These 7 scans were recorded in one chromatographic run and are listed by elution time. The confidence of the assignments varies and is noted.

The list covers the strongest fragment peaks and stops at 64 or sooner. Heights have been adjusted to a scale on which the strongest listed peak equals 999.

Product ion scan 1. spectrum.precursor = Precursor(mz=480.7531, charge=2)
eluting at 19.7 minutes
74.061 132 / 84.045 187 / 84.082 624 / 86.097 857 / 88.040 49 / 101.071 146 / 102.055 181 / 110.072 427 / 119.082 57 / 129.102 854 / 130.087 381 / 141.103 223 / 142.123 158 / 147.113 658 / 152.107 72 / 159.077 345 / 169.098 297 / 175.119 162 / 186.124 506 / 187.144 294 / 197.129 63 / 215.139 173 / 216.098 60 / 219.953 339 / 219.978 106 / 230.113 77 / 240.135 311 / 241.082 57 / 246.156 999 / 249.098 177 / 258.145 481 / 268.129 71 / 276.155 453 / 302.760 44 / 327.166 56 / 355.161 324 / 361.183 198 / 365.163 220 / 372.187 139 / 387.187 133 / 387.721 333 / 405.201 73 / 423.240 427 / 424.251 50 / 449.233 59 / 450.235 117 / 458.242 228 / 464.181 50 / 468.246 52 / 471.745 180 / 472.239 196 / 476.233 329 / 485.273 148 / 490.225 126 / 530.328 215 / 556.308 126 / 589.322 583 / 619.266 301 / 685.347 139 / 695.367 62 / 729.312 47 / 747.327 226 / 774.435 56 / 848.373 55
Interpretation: DAK[Carbamidomethyl]LAEEK
Assignment confidence: more likely than not
Neutral mass: 959.492 Da
Interpreted peaks: 84.05 Imm-E-H2O; 84.08 Imm-K-NH3; 86.10 Imm-L/I; 88.04 a1; 102.06 Imm-E; 129.10 y1-H2O; 130.09 y1-NH3; 147.11 y1; 159.08 a2; 258.15 y2-H2O; 276.16 y2; 355.16 b3-NH3; 372.19 b3; 387.19 y3-H2O; 387.72 y6++; 405.20 y3; 423.24 y7++; 468.25 b4-NH3; 471.75 parent-H2O++; 472.24 parent-NH3++; 476.23 y4; 485.27 b4; 556.31 b5; 589.32 y5; 685.35 b6; 774.44 y6

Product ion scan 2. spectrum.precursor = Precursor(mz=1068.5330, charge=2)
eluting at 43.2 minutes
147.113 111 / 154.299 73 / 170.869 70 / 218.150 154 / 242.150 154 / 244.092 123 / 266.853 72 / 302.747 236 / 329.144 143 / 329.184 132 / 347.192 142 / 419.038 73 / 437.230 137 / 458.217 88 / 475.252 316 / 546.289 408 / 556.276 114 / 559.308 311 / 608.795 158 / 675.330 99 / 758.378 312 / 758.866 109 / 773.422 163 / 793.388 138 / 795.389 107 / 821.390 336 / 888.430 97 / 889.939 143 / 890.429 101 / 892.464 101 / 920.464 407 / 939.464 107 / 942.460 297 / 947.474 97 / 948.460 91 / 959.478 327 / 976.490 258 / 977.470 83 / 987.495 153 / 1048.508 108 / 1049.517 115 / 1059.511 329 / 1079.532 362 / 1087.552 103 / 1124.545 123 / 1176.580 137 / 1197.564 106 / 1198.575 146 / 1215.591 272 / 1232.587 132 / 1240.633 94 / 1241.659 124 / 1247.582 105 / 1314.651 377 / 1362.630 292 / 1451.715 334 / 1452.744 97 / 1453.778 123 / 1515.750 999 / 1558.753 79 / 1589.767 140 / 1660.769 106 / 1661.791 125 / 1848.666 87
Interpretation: LQDAQQHVQQADNLAQEAK via the M+1 peak
Assignment confidence: almost certain
PTMs: none
Theoretical neutral mass: 2134.0403 Da
Explained intensity: 56%
Backbone bonds with an ion: 15 of 18
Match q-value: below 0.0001
Organism: Drosophila melanogaster
Neutral mass: 2135.051 Da (M+1 peak)
Interpreted peaks: 147.11 y1; 218.15 y2; 242.15 b2; 244.09 internal QD; 329.14 internal AQE; 329.18 a3; 347.19 y3; 458.22 y4-NH3; 475.25 y4; 546.29 y5; 556.28 b5; 773.42 y7; 795.39 b14++; 821.39 b7; 888.43 y8; 889.94 y16++; 892.46 a8; 920.46 b8; 942.46 y9-NH3; 947.47 y17++; 959.48 y9; 1048.51 b9; 1049.52 b9 isotope; 1059.51 parent-NH3++; 1087.55 y10; 1176.58 b10; 1197.56 y11-H2O; 1198.58 y11-NH3; 1215.59 y11; 1314.65 y12; 1362.63 b12; 1451.72 y13; 1589.77 b14

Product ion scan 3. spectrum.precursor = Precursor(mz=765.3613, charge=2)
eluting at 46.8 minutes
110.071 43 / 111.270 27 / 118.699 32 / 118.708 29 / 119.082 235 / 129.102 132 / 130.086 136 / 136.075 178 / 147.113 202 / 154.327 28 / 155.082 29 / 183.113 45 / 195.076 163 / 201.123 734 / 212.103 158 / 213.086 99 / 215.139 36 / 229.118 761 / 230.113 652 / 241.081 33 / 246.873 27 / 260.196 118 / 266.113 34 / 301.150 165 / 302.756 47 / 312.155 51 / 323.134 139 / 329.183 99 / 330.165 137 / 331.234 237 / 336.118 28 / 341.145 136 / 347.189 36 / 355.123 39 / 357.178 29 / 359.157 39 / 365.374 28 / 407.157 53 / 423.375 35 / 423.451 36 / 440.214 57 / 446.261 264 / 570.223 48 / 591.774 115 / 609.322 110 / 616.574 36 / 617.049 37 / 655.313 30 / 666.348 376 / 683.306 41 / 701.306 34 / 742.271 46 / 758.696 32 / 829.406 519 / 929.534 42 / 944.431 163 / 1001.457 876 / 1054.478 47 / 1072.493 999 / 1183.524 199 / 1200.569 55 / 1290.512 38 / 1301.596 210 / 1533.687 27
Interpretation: VETQAGDYGYDALK
Assignment confidence: more likely than not
Neutral mass: 1528.708 Da
Interpreted peaks: 129.10 y1-H2O; 130.09 y1-NH3; 136.08 Imm-Y; 147.11 y1; 201.12 a2; 212.10 internal TQ-H2O; 229.12 b2; 230.11 internal TQ; 260.20 y2; 301.15 internal TQA; 312.16 b3-H2O; 330.17 b3; 331.23 y3; 336.12 internal GDY; 341.15 internal ETQ-H2O; 359.16 internal ETQ; 407.16 internal AGDY; 440.21 b4-H2O; 446.26 y4; 591.77 y11-H2O++; 609.32 y5; 666.35 y6; 683.31 b7-H2O; 701.31 b7; 829.41 y7; 944.43 y8; 1001.46 y9; 1054.48 y10-H2O; 1072.49 y10; 1183.52 y11-NH3; 1301.60 y12

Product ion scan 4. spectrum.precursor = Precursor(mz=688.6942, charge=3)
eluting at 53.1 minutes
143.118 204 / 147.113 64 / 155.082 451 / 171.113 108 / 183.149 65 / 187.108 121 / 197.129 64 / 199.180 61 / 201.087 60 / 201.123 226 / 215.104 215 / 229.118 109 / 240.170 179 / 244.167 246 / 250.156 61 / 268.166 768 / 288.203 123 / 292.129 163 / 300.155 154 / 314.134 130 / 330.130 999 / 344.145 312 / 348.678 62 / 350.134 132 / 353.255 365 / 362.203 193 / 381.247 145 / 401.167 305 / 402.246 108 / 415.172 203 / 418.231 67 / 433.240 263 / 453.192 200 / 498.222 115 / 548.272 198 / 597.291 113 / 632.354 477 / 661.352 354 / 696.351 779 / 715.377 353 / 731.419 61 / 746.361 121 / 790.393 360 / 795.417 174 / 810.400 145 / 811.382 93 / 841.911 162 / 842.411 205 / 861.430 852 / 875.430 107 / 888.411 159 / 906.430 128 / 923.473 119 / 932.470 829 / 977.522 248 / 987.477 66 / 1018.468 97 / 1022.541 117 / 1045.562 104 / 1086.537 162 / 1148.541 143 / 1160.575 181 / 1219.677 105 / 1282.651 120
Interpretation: GPLLPTDSPVYQVPM[Oxidation]AHPK via the M+1 peak
Assignment confidence: almost certain
PTMs: oxidation on M15
Theoretical neutral mass: 2062.0557 Da
Explained intensity: 42%
Backbone bonds with an ion: 11 of 18
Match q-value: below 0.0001
Organism: Drosophila melanogaster
Neutral mass: 2063.061 Da (M+1 peak)
Interpreted peaks: 147.11 y1; 155.08 b2; 240.17 a3; 244.17 y2; 250.16 b3-H2O; 268.17 b3; 300.16 y5++; 314.13 internal PTD; 348.68 y6++; 353.26 a4; 381.25 b4; 401.17 internal PTDS; 453.19 internal PM[Oxidation]AH; 498.22 internal PTDSP; 597.29 internal PTDSPV; 632.35 y6-CH4SO; 696.35 y6; 731.42 y7-CH4SO; 795.42 y7; 841.91 y15++; 842.41 y15++ isotope; 923.47 y8; 977.52 b10; 1022.54 y9-CH4SO; 1086.54 y9; 1282.65 y11

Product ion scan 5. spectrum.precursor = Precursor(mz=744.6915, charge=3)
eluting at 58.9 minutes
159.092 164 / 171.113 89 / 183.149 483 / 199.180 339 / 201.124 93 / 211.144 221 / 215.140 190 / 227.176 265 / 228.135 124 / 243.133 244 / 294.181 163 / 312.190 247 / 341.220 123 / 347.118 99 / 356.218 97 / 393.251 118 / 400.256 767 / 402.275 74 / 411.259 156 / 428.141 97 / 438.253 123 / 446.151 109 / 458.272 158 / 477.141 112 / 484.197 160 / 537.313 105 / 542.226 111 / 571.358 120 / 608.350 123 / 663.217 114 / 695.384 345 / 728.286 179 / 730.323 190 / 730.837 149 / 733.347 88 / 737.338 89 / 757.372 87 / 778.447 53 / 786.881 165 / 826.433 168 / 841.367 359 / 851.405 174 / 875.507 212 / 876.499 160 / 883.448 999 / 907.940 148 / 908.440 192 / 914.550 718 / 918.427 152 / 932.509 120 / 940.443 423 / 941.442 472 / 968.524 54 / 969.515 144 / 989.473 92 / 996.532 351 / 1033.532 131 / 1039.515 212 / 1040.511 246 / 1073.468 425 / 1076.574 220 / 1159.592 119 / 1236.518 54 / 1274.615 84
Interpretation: PITVWC[Carbamidomethyl]SNDYLGMSAHPGVK
Assignment confidence: almost certain
PTMs: carbamidomethylation on C6
Theoretical neutral mass: 2231.0503 Da
Explained intensity: 51%
Backbone bonds with an ion: 13 of 19
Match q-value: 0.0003
Organism: Drosophila melanogaster
Neutral mass: 2231.053 Da
Interpreted peaks: 159.09 Imm-W; 171.11 internal LG; 183.15 a2; 201.12 internal TV; 211.14 b2; 215.14 internal IT; 294.18 b3-H2O; 312.19 b3; 347.12 internal WC[Carbamidomethyl]; 393.25 b4-H2O; 400.26 y4; 411.26 b4; 477.14 internal C[Carbamidomethyl]SND; 537.31 y5; 608.35 y6; 695.38 y7; 757.37 b6; 826.43 y8; 883.45 y9; 940.44 b8-H2O; 941.44 b8-H2O isotope; 996.53 y10; 1073.47 b9; 1159.59 y11; 1236.52 b10; 1274.62 y12

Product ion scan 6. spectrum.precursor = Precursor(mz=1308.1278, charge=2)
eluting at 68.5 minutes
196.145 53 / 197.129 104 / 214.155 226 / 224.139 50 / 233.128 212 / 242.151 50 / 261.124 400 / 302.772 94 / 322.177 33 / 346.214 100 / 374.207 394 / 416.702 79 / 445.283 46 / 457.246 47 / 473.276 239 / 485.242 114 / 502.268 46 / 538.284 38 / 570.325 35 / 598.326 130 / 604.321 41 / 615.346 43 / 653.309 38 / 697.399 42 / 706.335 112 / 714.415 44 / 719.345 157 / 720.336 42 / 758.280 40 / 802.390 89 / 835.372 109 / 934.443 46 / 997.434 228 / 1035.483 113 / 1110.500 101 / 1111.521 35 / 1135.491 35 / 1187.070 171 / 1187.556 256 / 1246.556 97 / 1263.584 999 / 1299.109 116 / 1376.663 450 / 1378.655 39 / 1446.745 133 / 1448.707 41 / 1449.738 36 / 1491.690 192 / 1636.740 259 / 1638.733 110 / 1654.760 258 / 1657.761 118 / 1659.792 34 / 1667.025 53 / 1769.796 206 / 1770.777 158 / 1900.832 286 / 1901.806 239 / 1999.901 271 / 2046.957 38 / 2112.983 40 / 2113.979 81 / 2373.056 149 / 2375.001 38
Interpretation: QIPYIVMDYDIPMTVEQC[Carbamidomethyl]RDK via the M+1 peak
Assignment confidence: almost certain
PTMs: carbamidomethylation on C18
Theoretical neutral mass: 2613.2277 Da
Explained intensity: 72%
Backbone bonds with an ion: 14 of 20
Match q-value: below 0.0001
Organism: Drosophila melanogaster
Neutral mass: 2614.241 Da (M+1 peak)
Interpreted peaks: 214.16 a2; 224.14 b2-H2O; 233.13 internal PY-CO; 242.15 b2; 261.12 internal PY; 322.18 b3-NH3; 374.21 internal IPY; 473.28 internal PYIV; 485.24 b4-NH3; 502.27 b4; 598.33 b5-NH3; 604.32 internal PYIVM; 615.35 b5; 697.40 b6-NH3; 706.34 y5; 714.42 b6; 719.35 internal PYIVMD; 835.37 y6; 934.44 y7; 1035.48 y8; 1187.07 y19++; 1246.56 y10-NH3; 1263.58 y10; 1299.11 parent-NH3++; 1376.66 y11; 1448.71 b12; 1491.69 y12; 1636.74 y13-H2O; 1654.76 y13; 1769.80 y14; 1900.83 y15; 1999.90 y16; 2112.98 y17; 2113.98 y17 isotope; 2373.06 y19

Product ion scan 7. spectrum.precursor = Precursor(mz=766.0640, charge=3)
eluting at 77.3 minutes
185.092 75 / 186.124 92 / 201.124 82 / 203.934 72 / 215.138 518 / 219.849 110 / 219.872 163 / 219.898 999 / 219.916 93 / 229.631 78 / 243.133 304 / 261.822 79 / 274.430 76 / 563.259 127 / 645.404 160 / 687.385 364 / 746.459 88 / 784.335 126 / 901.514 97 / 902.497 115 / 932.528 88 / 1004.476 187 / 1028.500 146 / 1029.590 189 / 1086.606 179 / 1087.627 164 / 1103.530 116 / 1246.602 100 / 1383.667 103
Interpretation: MWHTEVPSIQGPWTPFLLR via the M+1 peak
Assignment confidence: highly likely
PTMs: none
Theoretical neutral mass: 2294.1670 Da
Explained intensity: 20%
Backbone bonds with an ion: 7 of 18
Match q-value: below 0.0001
Organism: Drosophila melanogaster
Neutral mass: 2295.170 Da (M+1 peak)
Interpreted peaks: 645.40 y5; 746.46 y6; 784.34 b6; 932.53 y7; 1004.48 b17++; 1029.59 y8; 1086.61 y9

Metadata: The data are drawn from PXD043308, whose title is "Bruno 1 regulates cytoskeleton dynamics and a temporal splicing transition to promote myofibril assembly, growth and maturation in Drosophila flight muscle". The sample was taken from Drosophila melanogaster. Proteins were proteolysed with trypsin. Instrument: Q Exactive HF (fragmentation by HCD).